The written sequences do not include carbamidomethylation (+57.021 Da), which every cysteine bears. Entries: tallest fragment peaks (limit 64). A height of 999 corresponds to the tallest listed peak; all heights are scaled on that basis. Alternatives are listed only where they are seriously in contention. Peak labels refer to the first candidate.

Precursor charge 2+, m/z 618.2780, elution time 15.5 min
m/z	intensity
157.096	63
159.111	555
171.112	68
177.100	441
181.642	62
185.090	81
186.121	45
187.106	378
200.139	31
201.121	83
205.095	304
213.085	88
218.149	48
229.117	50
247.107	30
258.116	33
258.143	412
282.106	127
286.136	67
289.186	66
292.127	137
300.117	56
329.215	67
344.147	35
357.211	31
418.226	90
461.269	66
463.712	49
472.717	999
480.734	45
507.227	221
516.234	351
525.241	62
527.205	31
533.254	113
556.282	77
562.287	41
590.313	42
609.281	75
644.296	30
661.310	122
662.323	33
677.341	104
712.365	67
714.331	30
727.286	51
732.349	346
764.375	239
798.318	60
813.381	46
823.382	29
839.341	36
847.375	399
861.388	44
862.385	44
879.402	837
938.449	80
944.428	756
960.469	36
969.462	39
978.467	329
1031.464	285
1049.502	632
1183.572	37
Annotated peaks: internal-SP-CO 157.096, a(2) 177.100, internal-SP 185.090, y(2)-H2O 200.139, y(2)-NH3 201.121, b(2) 205.095, internal-PD 213.085, y(2) 218.149, internal-SPD-H2O 282.106, y(3) 289.186, b(3) 292.127, internal-SPD 300.117, y(4) 418.226, y(9)-H2O^2+ 463.712, y(9)^2+ 472.717, y(10)-H2O^2+ 507.227, y(10)^2+ 516.234, internal-PDAQD 527.205, y(5) 533.254, y(6) 661.310, y(7)-H2O 714.331, y(7) 732.349, y(8) 847.375, y(9) 944.428, y(10) 1031.464
Possible identities:
- GFSPDAQDEAAK, 99%
Modified residues: none | Formula: C52H78N14O21 | Precursor mass error: -4.2 ppm | Explained intensity: 51% | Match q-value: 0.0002 | Protein: Succinate--CoA ligase [ADP-forming] subunit beta, mitochondrial (LSC2, P53312) | Position in protein: 205-216 | Measured neutral mass: 1234.541 Da | Cleavage: one end was not made by the enzyme | Residues whose order the peaks leave open: G1-F2, A11-K12

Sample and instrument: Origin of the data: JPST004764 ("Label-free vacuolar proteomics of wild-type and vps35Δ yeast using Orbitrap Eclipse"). In terms of species, the sample is from Saccharomyces cerevisiae. Experimental condition: strain: BY4741; material: isolated vacuoles; genotype: vps35 deletion; time: stationary phase. Peptides were produced with trypsin as the protease. The fragmentation method was HCD, and the measurements were made on Orbitrap Eclipse.